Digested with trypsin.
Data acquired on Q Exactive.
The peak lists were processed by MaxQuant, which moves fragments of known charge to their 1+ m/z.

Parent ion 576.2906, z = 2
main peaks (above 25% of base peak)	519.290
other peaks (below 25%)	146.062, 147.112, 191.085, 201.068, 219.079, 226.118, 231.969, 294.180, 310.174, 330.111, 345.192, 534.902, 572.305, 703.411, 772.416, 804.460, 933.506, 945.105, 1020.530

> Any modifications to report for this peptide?
Negative.

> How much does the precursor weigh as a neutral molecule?
It comes to 1150.567 Da, via (m/z − 1.00728) × 2.

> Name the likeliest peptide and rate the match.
{"MSETALPGAFK": "99%"}

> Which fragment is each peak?
y(1) 147.112, y(2) 294.180, y(5) 519.290, y(7) 703.411, y(8) 804.460, y(9) 933.506, y(10) 1020.530, b(2) 219.079, b(2)-H2O 201.068, b(3)-H2O 330.111, a(2) 191.085, PGA internal 226.118

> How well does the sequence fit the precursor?
Error in ppm: -2.3 (calculated m/z 576.2919).

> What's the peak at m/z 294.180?
Peak m/z 294.180 -> y(2): the last 2 residues (FK), charge 1+.